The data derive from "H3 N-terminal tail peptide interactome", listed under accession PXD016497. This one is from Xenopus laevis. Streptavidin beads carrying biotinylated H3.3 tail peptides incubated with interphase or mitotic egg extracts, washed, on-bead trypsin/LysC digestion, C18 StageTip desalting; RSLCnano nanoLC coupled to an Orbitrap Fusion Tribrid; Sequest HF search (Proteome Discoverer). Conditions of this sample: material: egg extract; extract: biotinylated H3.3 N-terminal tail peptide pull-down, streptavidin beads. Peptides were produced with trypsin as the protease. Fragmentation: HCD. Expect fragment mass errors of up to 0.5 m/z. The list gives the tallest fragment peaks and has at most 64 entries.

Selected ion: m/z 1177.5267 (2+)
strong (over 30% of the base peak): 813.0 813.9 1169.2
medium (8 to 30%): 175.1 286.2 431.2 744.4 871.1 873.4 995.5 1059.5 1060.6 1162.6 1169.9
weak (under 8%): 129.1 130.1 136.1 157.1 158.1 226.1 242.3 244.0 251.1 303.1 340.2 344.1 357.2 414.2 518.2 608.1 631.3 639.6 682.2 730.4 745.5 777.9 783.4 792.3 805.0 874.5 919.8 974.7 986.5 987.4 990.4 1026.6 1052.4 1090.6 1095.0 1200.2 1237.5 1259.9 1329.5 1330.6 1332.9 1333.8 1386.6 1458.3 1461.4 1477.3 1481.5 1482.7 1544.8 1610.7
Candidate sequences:
1. YSNSYDMFMRGEEILSGAQR: 0.99
Mods: none
Elemental formula: C100H152N28O34S2
Calculated monoisotopic mass: 2353.0467 Da
Explained intensity: 41%
Bonds covered: 11 of 19
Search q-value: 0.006
Neutral mass: 2353.039 Da
Stretches of unproven order: Y1-S2, S4-D6, M7-R10, G11-E12, G17-A18
Annotation: 157.1 -> y1-H2O | 175.1 -> y1 | 251.1 -> b2 | 286.2 -> y2-NH3 | 303.1 -> y2 | 357.2 -> y3-NH3 | 414.2 -> y4-NH3 | 431.2 -> y4 | 518.2 -> y5 | 631.3 -> y6 | 744.4 -> y7 | 745.5 -> y7 isotope | 813.0 -> y14++ | 873.4 -> y8 | 874.5 -> y8 isotope | 990.4 -> b8-H2O | 995.5 -> y17++ | 1052.4 -> y18++ | 1059.5 -> y10 | 1329.5 -> y12-NH3 | 1330.6 -> y12-NH3 isotope | 1481.5 -> b12 | 1610.7 -> b13